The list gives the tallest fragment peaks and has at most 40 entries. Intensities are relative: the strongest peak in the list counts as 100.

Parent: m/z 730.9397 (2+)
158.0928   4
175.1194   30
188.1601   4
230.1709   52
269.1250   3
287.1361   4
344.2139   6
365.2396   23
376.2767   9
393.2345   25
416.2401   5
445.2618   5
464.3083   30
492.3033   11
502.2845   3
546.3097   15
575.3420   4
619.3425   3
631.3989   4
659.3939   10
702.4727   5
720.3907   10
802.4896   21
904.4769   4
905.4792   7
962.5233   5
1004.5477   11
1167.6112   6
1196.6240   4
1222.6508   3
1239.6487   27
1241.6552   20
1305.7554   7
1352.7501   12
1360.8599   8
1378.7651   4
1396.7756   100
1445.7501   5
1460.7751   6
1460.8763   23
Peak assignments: 376.2767 y1, 802.4896 y4, 344.2139 b1, 445.2618 b2, 546.3097 b3, 659.3939 b4, 393.2345 y4-NH3++, 631.3989 a4, 1460.8763 parent, 230.1709 whole tag
Likeliest peptide: (tmt)-NTTIPTK(succ)K(tmt) [85%]
Elemental formula: C59[13C]8H115N13[15N]2O20; Calculated monoisotopic mass: 1459.8652 Da; Precursor error: -0.2 ppm; Matched intensity: 32%; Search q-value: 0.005; Protein match: Stress-70 protein, mitochondrial (HSPA9, P38646); Location: 461-468; Species: Homo sapiens; Precursor neutral mass: 1459.865 Da; Order taken from the database: P5-K7

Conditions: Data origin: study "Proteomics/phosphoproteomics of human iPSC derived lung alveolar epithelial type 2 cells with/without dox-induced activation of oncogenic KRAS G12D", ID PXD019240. The sample was sourced from Homo sapiens. Sample conditions: strain: iPSC line with NKX2-1 GFP and SFTPC tdTomato reporters; material: iPSC-derived alveolar epithelial type 2 cells; genotype: doxycycline-inducible KRAS G12D in AAVS1; extract: whole proteome; tmt mix: doxycycline vs vehicle. Cleaved with trypsin. Instrument for these spectra: Q Exactive HF-X. Fragment peaks have been charge-reduced to 1+ wherever their charge could be determined.